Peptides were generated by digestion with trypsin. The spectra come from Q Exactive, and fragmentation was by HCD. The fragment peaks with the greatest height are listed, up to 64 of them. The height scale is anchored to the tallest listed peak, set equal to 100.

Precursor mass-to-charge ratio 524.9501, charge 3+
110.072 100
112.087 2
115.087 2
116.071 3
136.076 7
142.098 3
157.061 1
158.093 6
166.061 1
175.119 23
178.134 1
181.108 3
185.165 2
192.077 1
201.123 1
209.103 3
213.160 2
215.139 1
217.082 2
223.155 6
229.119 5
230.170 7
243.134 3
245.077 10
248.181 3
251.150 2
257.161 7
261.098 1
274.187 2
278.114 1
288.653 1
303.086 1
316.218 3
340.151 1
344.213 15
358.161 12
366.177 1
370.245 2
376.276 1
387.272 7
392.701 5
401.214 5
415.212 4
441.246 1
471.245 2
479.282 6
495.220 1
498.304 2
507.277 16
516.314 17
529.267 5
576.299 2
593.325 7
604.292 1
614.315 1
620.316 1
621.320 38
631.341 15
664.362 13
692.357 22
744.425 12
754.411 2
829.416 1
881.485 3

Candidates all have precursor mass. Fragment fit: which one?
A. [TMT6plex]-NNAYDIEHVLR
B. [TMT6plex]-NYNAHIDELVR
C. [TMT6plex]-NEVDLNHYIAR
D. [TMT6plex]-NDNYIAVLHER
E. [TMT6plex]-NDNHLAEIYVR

[TMT6plex]-NYNAHIDELVR, option B.

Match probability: 0.99
Fragment ions: 110.072 [Imm-H], 112.087 [Imm-R-17], 136.076 [Imm-Y], 158.093 [y1-17], 175.119 [y1], 181.108 [internal-AH-28], 185.165 [internal-LV-28], 201.123 [internal-ID-28], 209.103 [internal-AH], 213.160 [internal-LV], 215.139 [internal-EL-28], 217.082 [internal-DE-28], 223.155 [internal-HI-28], 229.119 [internal-ID], 230.170 [intact tag], 243.134 [internal-EL], 245.077 [internal-DE], 251.150 [internal-HI], 257.161 [y2-17], 274.187 [y2], 278.114 [internal-YN], 316.218 [a1], 340.151 [internal-IDE-18], 344.213 [b1], 358.161 [internal-IDE], 366.177 [internal-HID], 370.245 [y3-17], 387.272 [y3], 415.212 [b5^2+], 441.246 [y7^2+], 471.245 [internal-IDEL], 479.282 [a2], 495.220 [internal-HIDE], 498.304 [y4-18], 507.277 [b2], 516.314 [y4], 529.267 [b7^2+], 593.325 [a3], 604.292 [b3-17], 614.315 [y5-17], 621.320 [b3], 631.341 [y5], 664.362 [a4], 692.357 [b4], 744.425 [y6], 829.416 [b5], 881.485 [y7]